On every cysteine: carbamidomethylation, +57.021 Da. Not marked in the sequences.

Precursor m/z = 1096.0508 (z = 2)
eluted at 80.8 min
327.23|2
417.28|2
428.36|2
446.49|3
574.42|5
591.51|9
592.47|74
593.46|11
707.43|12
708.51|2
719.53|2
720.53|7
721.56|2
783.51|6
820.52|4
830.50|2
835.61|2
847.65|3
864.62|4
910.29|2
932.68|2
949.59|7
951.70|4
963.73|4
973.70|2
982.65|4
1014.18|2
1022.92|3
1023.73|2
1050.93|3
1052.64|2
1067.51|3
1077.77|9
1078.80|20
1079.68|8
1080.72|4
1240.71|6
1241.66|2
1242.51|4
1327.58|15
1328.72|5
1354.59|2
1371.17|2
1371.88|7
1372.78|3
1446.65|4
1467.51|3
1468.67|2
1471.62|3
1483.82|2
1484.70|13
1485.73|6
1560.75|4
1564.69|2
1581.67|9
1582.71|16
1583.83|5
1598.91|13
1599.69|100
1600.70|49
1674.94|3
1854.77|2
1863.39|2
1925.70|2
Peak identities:
574.42 y6-18
592.47 y6
593.46 y6 iso1
707.43 y7
708.51 y7 iso1
820.52 y8
847.65 b8-17
864.62 b8
932.68 y9-17
949.59 y9
951.70 b9
1240.71 y11
1241.66 y11 iso1
1242.51 b11
1327.58 y12
1328.72 y12 iso1
1354.59 b12-17
1371.88 b12
1372.78 b12 iso1
1484.70 b13
1485.73 b13 iso1
1581.67 b14-18
1582.71 b14-17
1583.83 b14-17 iso1
1599.69 b14
1600.70 b14 iso1
1854.77 b17
Matches:
- K[+6.0201]VTGMNNLSCMEIDPSAALK[+6.0201]: 99%
Precursor mass error: -0.7 ppm | Share of listed intensity explained: 71% | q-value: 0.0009 | Measured neutral mass: 2190.087 Da | Stretches of unproven order: K1-L8, C10-M11, P15-A17, A18-K20

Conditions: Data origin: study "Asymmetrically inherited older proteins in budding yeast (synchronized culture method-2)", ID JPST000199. The sample under study is from Saccharomyces cerevisiae. The sample: run type: fraction series; material: mother cells; time: one synchronized cell cycle from virgin G1 cells; fraction: 11. Proteolysis was carried out with trypsin. Data acquired on LTQ Orbitrap. Fragment m/z values are accurate only to about 0.5.